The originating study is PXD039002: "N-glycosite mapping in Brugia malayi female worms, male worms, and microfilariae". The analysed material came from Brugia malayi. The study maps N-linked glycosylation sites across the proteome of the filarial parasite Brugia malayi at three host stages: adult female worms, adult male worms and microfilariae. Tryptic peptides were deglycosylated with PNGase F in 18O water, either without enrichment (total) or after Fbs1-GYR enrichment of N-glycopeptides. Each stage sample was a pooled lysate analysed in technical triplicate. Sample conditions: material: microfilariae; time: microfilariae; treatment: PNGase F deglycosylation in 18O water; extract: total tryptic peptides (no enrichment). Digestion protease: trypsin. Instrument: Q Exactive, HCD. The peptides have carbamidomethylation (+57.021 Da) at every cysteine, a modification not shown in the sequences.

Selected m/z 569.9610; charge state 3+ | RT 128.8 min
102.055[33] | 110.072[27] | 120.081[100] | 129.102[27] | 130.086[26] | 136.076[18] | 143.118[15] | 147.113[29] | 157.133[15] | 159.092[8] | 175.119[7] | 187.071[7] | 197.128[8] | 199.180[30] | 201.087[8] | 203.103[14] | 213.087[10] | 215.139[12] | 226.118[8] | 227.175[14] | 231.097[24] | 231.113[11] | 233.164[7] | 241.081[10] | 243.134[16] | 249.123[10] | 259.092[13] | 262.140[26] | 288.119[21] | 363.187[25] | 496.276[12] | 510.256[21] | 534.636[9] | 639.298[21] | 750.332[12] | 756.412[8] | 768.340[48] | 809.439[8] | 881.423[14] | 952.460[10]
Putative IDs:
1. LLTEGIEALEEFTDK (near certain)
Formula: C76H122N16O28
Monoisotopic mass: 1706.8614 Da
Matched intensity: 85%
Bond coverage: 9 of 14
Neutral mass: 1706.861 Da
Order not fixed by the main ion series: T3-E7
Explained peaks: 102.055 immonium E; 120.081 immonium F; 129.102 y1-H2O; 130.086 y1-NH3; 147.113 y1; 187.071 internal EG; 197.128 internal LT-H2O; 199.180 a2; 201.087 internal EA; 203.103 internal TE-CO; 213.087 internal TE-H2O; 215.139 internal LT; 227.175 b2; 231.097 internal TE; 231.113 internal FT-H2O; 241.081 internal EE-H2O; 243.134 internal IE; 249.123 internal FT; 259.092 internal EE; 262.140 y2; 288.119 internal TEG; 363.187 y3; 496.276 b5-H2O; 510.256 y4; 639.298 y5; 750.332 y6-H2O; 756.412 b7; 768.340 y6; 809.439 b8-H2O; 881.423 y7; 952.460 y8